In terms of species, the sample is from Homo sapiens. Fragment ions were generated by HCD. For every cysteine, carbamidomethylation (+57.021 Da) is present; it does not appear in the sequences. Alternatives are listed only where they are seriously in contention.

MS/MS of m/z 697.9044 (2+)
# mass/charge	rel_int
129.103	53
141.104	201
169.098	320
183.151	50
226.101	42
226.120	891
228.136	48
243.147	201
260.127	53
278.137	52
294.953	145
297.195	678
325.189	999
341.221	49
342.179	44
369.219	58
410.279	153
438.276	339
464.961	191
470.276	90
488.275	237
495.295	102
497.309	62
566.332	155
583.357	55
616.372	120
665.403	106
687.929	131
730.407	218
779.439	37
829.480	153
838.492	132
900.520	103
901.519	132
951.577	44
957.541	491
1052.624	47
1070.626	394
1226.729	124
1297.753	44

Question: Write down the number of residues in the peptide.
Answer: 15 residues long.

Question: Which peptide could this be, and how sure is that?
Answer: PAGVLGAVNKPLSAT (99%)

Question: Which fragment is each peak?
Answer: b4 at 325.189; b3 at 226.120; a4 at 297.195; y10 at 957.541; y11 at 1070.626; b5 at 438.276; b2 at 169.098; y5 at 488.275; y7 at 730.407; internal NK at 243.147; a2 at 141.104; b7 at 566.332; a5 at 410.279; y8 at 829.480; y13 at 1226.729; y6 at 616.372; b8 at 665.403; y9 at 900.520; b6 at 495.295; y3-H2O at 260.127; y3 at 278.137; internal AGVL at 341.221; internal AGV at 228.136; y11-H2O at 1052.624; y14 at 1297.753; internal GAVN at 342.179; b9 at 779.439

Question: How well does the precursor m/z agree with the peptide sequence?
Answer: With a calculated m/z of 697.9037, the error comes to +1.0 ppm.

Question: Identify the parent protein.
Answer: Sister chromatid cohesion protein PDS5 homolog A (PDS5A, Q29RF7), residues 1137 to 1151.

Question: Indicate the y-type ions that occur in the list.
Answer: y3, y5, y6, y7, y8, y9, y10, y11, y13 and y14.